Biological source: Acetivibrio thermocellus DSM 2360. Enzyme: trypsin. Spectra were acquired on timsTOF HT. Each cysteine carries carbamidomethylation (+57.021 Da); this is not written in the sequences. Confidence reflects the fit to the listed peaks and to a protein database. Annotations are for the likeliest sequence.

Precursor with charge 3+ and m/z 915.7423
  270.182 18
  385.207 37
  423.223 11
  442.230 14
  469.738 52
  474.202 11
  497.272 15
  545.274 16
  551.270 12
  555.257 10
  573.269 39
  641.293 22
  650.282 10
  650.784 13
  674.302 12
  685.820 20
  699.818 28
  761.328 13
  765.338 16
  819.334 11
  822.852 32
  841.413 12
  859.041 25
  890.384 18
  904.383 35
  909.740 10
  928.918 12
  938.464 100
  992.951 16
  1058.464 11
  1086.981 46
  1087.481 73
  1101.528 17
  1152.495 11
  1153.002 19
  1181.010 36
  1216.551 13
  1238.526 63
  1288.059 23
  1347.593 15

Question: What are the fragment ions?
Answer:
ion	m/z
y3	423.223
y5	641.293
y7	841.413
y8	938.464
y8²⁺	469.738
y9	1101.528
y9²⁺	551.270
y10	1216.551
y11	1347.593
y11²⁺	674.302
y15²⁺	928.918
y16²⁺	992.951
y17²⁺	1058.464
y18²⁺	1086.981
y19²⁺	1152.495
y20²⁺	1181.010
y21²⁺	1238.526
y22²⁺	1288.059
y22³⁺	859.041
b3	270.182
b4	385.207
b5	442.230
b6	573.269
b8	761.328
b12²⁺	650.282
b13²⁺	699.818
b14²⁺	765.338
b15²⁺	822.852
b16²⁺	904.383
b6-H2O	555.257
b20-H2O²⁺	1087.481
b21-H2O²⁺	1153.002
a6	545.274
precursor-H2O³⁺	909.740
b12²⁺+i	650.784

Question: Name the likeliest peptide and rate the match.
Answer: GLVDGMGMQSHWVMDYPSISMFEK (99%)